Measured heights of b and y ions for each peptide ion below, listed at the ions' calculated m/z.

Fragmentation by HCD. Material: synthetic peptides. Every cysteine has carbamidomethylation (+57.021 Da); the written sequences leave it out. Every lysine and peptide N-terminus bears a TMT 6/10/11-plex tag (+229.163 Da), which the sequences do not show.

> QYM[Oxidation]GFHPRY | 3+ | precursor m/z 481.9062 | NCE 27
```
120.081 = 240 [imm(F)]
182.081 = 90 [y1]
286.651 = 180 [y4++]
338.182 = 60 [y2]
358.229 = 170 [b1]
360.185 = 40 [y5++]
388.696 = 60 [y6++]
435.235 = 1000 [y3]
505.242 = 150 [b6++]
521.292 = 390 [b2]
543.745 = 30 [y8++]
572.294 = 510 [y4]
631.819 = 150 [b8++]
668.328 = 90 [b3]
719.362 = 130 [y5]
725.349 = 340 [b4]
776.384 = 340 [y6]
872.417 = 270 [b5]
```

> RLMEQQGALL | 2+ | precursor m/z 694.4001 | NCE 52
```
132.102 = 303 [y1]
245.186 = 250 [y2]
386.271 = 882 [b1]
444.252 = 895 [b5++]
499.355 = 224 [b2]
508.281 = 487 [b6++]
536.792 = 171 [b7++]
630.396 = 276 [b3]
759.438 = 1000 [b4]
887.497 = 474 [b5]
1015.556 = 66 [b6]
1072.577 = 79 [b7]
```

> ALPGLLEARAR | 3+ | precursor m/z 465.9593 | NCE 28
```
175.119 = 220 [y1]
201.632 = 10 [y3++]
237.151 = 1000 [y4++]
246.156 = 50 [y2]
301.207 = 70 [b1]
301.672 = 50 [y5++]
358.214 = 120 [y6++]
402.257 = 20 [y3]
414.291 = 250 [b2]
414.756 = 30 [y7++]
443.267 = 20 [y8++]
473.294 = 80 [y4]
491.793 = 280 [y9++]
548.335 = 90 [y10++]
568.366 = 470 [b4]
575.861 = 140 [b9++]
602.337 = 110 [y5]
611.379 = 190 [b10++]
681.450 = 430 [b5]
715.421 = 60 [y6]
794.534 = 50 [b6]
923.576 = 140 [b7]
```

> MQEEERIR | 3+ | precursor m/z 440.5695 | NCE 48
```
175.119 = 1000 [y1]
222.656 = 140 [y3++]
287.177 = 120 [y4++]
288.203 = 390 [y2]
361.211 = 790 [b1]
444.304 = 20 [y3]
489.269 = 350 [b2]
573.295 = 60 [b7++]
618.312 = 80 [b3]
747.354 = 20 [b4]
```